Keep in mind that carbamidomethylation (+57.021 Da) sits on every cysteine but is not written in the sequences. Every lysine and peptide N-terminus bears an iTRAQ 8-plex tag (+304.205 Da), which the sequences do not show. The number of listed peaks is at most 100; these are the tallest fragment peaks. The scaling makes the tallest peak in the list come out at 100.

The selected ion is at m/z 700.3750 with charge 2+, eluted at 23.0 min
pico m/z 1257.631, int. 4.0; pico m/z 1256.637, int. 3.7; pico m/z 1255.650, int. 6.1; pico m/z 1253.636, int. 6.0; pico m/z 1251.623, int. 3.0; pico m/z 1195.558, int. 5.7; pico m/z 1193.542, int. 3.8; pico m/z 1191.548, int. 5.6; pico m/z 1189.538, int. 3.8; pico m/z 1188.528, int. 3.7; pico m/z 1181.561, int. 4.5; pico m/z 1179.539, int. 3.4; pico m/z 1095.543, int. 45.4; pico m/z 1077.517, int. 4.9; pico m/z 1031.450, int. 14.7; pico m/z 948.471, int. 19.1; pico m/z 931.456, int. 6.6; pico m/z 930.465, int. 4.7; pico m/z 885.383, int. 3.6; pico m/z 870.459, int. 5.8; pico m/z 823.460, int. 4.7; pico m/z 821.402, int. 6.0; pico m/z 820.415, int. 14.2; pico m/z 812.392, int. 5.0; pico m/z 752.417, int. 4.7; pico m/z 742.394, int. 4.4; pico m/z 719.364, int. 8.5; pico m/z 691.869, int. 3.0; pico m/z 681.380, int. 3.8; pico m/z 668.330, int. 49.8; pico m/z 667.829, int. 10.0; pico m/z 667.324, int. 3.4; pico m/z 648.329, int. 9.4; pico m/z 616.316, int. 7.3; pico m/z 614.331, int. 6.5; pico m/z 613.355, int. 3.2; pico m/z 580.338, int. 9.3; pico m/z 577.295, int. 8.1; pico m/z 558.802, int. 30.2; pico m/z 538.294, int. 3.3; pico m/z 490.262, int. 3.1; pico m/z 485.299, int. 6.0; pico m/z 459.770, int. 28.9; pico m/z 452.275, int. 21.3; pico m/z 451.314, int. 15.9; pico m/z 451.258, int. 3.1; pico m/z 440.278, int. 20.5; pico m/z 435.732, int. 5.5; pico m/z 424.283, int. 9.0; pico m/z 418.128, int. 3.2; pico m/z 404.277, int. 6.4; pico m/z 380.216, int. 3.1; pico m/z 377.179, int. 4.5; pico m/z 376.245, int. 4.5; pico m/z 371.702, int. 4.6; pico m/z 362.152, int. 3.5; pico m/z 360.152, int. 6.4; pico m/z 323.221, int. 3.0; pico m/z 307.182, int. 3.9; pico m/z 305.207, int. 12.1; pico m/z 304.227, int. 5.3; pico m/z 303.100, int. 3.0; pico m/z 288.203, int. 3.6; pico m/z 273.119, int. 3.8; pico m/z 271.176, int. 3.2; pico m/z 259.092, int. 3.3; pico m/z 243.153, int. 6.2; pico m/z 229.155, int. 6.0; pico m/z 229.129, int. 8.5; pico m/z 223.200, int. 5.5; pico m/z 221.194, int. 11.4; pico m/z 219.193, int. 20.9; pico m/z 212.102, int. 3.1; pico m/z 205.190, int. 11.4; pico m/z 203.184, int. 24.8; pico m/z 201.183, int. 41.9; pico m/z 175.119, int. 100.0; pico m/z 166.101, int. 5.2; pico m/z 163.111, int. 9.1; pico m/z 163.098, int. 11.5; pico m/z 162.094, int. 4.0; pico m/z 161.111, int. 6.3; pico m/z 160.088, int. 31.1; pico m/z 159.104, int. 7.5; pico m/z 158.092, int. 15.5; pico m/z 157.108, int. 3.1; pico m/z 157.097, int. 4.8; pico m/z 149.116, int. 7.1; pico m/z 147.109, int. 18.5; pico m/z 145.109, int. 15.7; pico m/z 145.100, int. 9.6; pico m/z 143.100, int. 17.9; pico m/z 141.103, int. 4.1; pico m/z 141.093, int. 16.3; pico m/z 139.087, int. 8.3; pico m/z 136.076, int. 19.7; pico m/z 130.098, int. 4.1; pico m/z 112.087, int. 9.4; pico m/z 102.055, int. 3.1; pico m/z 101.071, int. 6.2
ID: FQTAASLSDR
Match probability: 0.99
Modified residues: only the fixed ones; Chemical formula: C53[13C]7H98N17[15N]O20; Explained intensity: 27%; Organism: Microcystis aeruginosa; Order not fixed by the main ion series: S8-D9
Fragment matches:
| m/z | ion |
|---|---|
| 175.119 | y1 |
| 377.179 | y3 |
| 490.262 | y4 |
| 577.295 | y5 |
| 648.329 | y6 |
| 719.364 | y7 |
| 820.415 | y8 |
| 948.471 | y9 |
| 452.275 | b1 |
| 580.338 | b2 |
| 681.380 | b3 |
| 752.417 | b4 |
| 823.460 | b5 |
| 157.108 | y1-H2O |
| 158.092 | y1-NH3 |
| 273.119 | y2-NH3 |
| 360.152 | y3-NH3 |
| 930.465 | y9-H2O |
| 931.456 | y9-NH3 |
| 424.283 | a1 |
| 691.869 | parent-NH3(2+) |
| 101.071 | Q immonium |
| 112.087 | R-NH3 immonium |

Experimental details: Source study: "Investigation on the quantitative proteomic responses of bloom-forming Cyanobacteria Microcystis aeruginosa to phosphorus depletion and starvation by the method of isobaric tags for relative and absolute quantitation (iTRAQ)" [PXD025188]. Species of origin: Microcystis aeruginosa. Recorded for this sample: strain: FACHB-905; material: cells; medium: BG-11 with varied phosphorus; time: 7 days; mixed conditions: phosphorus 5.4 mg/L (2 replicates), 0.054 mg/L (3 replicates), 0 mg/L (3 replicates); fraction: SCX fraction 5. The digestion used trypsin. Run on Q Exactive HF, fragmented with HCD.